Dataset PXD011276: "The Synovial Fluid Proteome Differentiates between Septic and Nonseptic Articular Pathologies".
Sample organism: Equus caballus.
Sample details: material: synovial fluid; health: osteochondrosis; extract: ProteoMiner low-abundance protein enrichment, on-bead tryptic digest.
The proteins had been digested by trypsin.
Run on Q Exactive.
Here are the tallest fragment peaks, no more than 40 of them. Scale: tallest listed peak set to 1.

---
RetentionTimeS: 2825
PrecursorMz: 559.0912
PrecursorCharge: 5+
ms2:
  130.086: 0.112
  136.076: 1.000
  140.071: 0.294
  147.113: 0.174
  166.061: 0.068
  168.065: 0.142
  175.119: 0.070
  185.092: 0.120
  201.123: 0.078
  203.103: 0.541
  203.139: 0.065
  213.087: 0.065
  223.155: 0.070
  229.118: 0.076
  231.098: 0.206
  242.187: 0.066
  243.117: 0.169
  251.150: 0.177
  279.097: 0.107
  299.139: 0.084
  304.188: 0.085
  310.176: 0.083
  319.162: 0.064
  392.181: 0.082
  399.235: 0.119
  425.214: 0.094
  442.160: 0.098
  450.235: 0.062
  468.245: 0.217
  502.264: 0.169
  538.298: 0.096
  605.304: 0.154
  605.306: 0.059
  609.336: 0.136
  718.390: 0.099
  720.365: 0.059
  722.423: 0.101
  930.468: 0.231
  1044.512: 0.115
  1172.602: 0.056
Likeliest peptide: TESSIHLALYYDLIKNPDIHGTYK (90%)
Mods: none; Theoretical neutral mass: 2790.4228 Da; Intensity explained: 68%; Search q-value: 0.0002; Measured neutral mass: 2790.420 Da
Ion assignments:
m/z 130.086: y1-NH3
m/z 136.076: Y immonium
m/z 147.113: y1
m/z 201.123: int SI
m/z 203.103: a2
m/z 213.087: b2-H2O
m/z 223.155: int IH-CO
m/z 229.118: int DL
m/z 231.098: b2
m/z 242.187: int IK
m/z 251.150: int IH
m/z 279.097: int YD
m/z 310.176: y2
m/z 392.181: int YDL
m/z 425.214: int SSIH
m/z 442.160: int YYD
m/z 450.235: y4-H2O
m/z 468.245: y4
m/z 605.304: y5
m/z 718.390: y6
m/z 930.468: y8
m/z 1044.512: y9
m/z 1172.602: y10